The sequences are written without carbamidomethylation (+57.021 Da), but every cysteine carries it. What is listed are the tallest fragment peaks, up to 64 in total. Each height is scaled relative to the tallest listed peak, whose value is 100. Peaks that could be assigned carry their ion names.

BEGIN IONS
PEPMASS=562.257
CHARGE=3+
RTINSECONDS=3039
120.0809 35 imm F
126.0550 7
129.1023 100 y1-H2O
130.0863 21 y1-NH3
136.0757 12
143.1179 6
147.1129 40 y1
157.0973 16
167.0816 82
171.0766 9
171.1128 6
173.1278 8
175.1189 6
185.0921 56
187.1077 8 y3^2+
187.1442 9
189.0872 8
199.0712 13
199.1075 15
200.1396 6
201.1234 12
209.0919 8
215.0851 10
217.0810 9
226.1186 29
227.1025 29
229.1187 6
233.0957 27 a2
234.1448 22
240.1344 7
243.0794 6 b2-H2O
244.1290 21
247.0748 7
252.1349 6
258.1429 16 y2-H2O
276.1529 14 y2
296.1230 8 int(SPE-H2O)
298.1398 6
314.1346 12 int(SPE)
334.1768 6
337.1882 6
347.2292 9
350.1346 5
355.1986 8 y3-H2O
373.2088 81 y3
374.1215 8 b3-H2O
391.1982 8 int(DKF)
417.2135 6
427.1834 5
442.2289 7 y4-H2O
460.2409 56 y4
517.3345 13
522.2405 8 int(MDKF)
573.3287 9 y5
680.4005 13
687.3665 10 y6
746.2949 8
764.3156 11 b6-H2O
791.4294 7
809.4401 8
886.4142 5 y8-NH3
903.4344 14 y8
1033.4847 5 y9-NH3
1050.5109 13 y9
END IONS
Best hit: EMMDKFSENISPEK 99%
Formula: C71H113N17O26S2
Matched intensity: 51%
Bonds covered: 8 of 13
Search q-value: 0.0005
Protein match: Lipoprotein (TDE_2188, Q73KM9)
Location: 264-277
Organism: Treponema denticola
Probable second peptide in the scan: ESVEYGLISK (2+), giving 217.0810 b2 | 234.1448 y2 | 347.2292 y3 | 517.3345 y5 | 680.4005 y6 | 809.4401 y7

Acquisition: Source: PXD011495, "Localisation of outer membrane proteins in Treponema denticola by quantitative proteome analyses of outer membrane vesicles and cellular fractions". Sample origin: Treponema denticola ATCC 35405. Sample conditions: strain: ATCC 35405. Peptides were produced with trypsin as the protease. Source instrument: Q Exactive.